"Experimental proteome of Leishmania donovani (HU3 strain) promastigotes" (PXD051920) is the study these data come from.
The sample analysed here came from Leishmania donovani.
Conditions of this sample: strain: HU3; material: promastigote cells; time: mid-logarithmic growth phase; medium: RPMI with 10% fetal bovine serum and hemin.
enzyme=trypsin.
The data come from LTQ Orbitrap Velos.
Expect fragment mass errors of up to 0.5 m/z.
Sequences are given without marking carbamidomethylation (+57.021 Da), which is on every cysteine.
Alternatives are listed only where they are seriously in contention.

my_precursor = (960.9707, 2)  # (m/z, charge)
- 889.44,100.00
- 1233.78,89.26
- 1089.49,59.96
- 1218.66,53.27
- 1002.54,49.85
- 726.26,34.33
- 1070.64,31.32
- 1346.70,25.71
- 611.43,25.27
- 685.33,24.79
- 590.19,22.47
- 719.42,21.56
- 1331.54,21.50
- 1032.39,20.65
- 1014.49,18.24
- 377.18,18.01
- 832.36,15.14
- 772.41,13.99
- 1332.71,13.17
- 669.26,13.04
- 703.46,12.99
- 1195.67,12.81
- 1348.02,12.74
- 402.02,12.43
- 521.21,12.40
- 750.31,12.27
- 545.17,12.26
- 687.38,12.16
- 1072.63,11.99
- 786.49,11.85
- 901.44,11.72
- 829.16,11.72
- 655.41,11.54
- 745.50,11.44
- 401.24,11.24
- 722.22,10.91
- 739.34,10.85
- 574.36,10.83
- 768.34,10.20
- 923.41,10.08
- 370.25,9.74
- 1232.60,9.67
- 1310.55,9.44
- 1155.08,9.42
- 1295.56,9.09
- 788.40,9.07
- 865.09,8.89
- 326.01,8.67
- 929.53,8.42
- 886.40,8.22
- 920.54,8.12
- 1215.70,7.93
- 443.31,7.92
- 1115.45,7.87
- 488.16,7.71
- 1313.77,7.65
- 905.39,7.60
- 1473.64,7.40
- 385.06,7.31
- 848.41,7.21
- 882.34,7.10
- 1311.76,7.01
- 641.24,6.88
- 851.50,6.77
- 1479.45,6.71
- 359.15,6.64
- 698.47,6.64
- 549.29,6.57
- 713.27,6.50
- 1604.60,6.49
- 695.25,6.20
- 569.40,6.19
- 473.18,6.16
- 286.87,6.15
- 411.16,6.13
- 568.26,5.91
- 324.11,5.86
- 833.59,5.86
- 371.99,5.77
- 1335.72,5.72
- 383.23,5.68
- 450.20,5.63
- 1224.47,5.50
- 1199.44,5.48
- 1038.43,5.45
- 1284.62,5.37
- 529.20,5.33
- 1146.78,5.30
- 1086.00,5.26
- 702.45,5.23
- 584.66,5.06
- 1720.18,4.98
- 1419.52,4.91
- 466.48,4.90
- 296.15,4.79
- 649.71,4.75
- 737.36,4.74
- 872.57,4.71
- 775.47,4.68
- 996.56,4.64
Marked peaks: 377.18 (y3+ +TTR), 611.43 (y5+ +YA), 726.26 (y6+ +D), 889.44 (y7+ +Y), 1002.54 (y8+ +L), 1089.49 (y9+ +S), 545.17 (y9++), 1218.66 (y10+ +E), 1331.54 (y11+ +I), 829.16 (y14++ +PEV), 590.19 (b5+), 703.46 (b6+ +I), 832.36 (b7+ +E), 1032.39 (b9+ +SL), 1195.67 (b10+ +Y), 1310.55 (b11+ +D), 1473.64 (b12+ +Y), 359.15 (y3-H2O+), 473.18 (b4-H2O+), 685.33 (b6-H2O+), 901.44 (b8-H2O+), 1014.49 (b9-H2O+), 1332.71 (y11+ M+1)
Peptide: YTPEVIESLYDYATTR
Certainty: almost certain
Monoisotopic mass: 1919.9153 Da | Precursor mass error: +6.0 ppm | Intensity explained: 44% | Backbone bonds with an ion: 10 of 15 | Order not shown by the fragments: Y1-T2, P3-V5, T14-R16